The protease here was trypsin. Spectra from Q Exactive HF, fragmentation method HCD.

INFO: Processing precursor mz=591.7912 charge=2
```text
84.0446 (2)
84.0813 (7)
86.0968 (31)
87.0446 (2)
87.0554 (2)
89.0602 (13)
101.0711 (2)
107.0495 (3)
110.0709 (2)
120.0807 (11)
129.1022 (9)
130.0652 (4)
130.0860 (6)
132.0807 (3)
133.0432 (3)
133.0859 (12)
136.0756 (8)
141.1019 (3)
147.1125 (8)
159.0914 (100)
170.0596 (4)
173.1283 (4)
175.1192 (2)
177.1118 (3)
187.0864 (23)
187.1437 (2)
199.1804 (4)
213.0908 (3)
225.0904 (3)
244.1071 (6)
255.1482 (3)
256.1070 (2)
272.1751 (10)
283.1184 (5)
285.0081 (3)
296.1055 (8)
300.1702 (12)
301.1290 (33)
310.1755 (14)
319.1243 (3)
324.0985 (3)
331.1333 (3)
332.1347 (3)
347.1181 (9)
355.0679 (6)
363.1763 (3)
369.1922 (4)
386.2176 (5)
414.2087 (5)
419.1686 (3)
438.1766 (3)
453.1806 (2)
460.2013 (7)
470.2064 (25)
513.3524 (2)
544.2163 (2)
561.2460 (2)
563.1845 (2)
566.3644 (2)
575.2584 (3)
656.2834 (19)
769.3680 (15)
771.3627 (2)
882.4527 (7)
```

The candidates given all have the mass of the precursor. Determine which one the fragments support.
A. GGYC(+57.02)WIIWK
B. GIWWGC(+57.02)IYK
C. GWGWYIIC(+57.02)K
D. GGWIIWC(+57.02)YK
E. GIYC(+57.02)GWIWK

D, GGWIIWC(+57.02)YK. b and y ions that find a matching peak: 1 for A, 2 for B, 4 for C, 8 for D and 1 for E.

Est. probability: 0.99
Annotation: 159.0914: immonium W, 301.1290: b3, 86.0968: immonium L/I, 470.2064: y3, 656.2834: y4, 769.3680: y5, 310.1755: y2, 300.1702: internal WI, 272.1751: internal WI-CO, 129.1022: y1-H2O, 347.1181: internal WC(+57.02), 136.0756: immonium Y, 296.1055: internal C(+57.02)Y-CO, 147.1125: y1, 460.2013: internal IWC(+57.02), 84.0813: immonium K-NH3, 882.4527: y6, 130.0860: y1-NH3, 244.1071: internal GW, 283.1184: b3-H2O, 386.2176: a4, 414.2087: b4, 319.1243: internal WC(+57.02)-CO, 324.0985: internal C(+57.02)Y, 133.0432: immonium C(cam), 87.0554: a2, 453.1806: y3-NH3